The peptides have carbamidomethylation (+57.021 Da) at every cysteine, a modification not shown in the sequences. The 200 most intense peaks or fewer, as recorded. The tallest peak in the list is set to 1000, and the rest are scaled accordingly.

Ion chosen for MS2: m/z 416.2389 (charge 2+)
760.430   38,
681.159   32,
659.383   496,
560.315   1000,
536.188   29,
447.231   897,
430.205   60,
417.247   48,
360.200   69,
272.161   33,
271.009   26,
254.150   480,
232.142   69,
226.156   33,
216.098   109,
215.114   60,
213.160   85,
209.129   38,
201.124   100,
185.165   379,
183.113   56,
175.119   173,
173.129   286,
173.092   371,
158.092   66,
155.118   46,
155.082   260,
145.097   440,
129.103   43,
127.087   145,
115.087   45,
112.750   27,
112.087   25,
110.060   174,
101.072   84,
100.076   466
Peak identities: y_1 +R (175.119); y_2 +G (232.142); y_3 +Q (360.200); y_4 +S (447.231); y_5 +I (560.315); y_6 +V (659.383); y_7 +T (760.430); b_2 +AT (173.092); b_3 +V (272.161); y_1-17 (158.092); y_2-17 (215.114); y_4-17 (430.205); b_2-18 (155.082); b_3-18 (254.150); a_2 (145.097); int. TV-28 (173.129); int. TV-18 (183.113); int. VI-28 (185.165); int. TV (201.124); int. VI (213.160); int. SQ (216.098); imm(Q) (101.072); imm(R-17) (112.087)
Candidate: ATVISQGR (firm, 99%)
Modified residues: none; Molecular formula: C34H62N12O12; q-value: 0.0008; Protein match: Large ribosomal subunit protein bL21 (rplU, Q0K6P4); Protein positions: 61-68; Order taken from the database: none

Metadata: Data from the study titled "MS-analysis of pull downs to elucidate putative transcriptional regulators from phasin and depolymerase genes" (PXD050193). The origin of the sample is Cupriavidus necator H16. Experimental condition: strain: Re2058/pCB113 (derived from H16); material: promoter pull-down eluate from crude protein extract; medium: mineral salts medium with canola oil and urea; treatment: promoter DNA pull-down. The protease here was trypsin. Spectra from Q Exactive HF. Charge deconvolution was applied to those fragments whose charge was readable.